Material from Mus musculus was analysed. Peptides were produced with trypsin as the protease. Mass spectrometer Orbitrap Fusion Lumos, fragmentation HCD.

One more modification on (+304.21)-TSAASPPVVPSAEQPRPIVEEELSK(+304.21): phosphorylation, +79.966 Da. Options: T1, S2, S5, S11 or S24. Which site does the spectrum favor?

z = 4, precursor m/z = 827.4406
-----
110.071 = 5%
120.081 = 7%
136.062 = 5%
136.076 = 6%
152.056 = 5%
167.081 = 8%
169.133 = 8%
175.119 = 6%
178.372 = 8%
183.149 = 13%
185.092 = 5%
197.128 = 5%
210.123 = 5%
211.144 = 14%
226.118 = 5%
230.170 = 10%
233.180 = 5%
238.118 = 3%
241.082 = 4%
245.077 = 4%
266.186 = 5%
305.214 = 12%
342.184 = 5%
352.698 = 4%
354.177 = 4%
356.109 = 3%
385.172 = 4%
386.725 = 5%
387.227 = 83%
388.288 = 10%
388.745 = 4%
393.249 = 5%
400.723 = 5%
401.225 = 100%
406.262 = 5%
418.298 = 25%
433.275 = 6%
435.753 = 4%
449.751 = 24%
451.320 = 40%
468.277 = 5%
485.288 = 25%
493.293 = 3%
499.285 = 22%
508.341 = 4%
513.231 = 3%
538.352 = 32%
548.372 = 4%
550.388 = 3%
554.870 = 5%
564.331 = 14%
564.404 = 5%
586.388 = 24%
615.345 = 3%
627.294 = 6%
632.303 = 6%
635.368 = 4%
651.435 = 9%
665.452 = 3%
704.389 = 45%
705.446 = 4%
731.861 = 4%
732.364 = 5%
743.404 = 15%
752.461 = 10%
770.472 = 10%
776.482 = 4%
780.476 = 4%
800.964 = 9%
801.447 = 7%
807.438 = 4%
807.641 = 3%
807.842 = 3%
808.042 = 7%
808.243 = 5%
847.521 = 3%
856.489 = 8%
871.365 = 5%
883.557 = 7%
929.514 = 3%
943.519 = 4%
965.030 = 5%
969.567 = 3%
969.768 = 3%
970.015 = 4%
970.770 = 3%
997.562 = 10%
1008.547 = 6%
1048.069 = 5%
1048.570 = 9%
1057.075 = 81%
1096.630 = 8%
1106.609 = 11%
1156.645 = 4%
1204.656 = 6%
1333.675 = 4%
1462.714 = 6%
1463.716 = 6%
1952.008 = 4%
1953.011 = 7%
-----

Modification at S5 explains b_2 at 493.293, b_3 at 564.331 and b_4 at 635.368; modification at S2 does not. When tested against b_1 at 406.262, b_3 at 564.331 and b_4 at 635.368, the placement at S5 holds and the placement at T1 does not. When tested against y_15 2+ at 1008.547, y_16 2+ at 1057.075 and y_17 2+ at 1106.609, the placement at S5 holds and the placement at S11 does not. Site = S5; peptide = (+304.21)-TSAAS(+79.97)PPVVPSAEQPRPIVEEELSK(+304.21).

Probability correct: 0.99
Labelled peaks:
* 451.320 = y_1
* 538.352 = y_2
* 651.435 = y_3
* 780.476 = y_4
* 800.964 = y_11 2+
* 929.514 = y_13 2+
* 965.030 = y_14 2+
* 1008.547 = y_15 2+
* 1057.075 = y_16 2+
* 1106.609 = y_17 2+
* 406.262 = b_1
* 493.293 = b_2
* 564.331 = b_3
* 635.368 = b_4
* 1048.069 = y_16-H2O 2+
* 1048.570 = y_16-NH3 2+
* 704.389 = b_5-H3PO4
* 801.447 = b_6-H3PO4
* 997.562 = b_8-H3PO4
* 1096.630 = b_9-H3PO4
* 385.172 = internal PSAE
* 393.249 = internal PPVV
* 513.231 = internal PSAEQ
* 305.214 = cleaved tag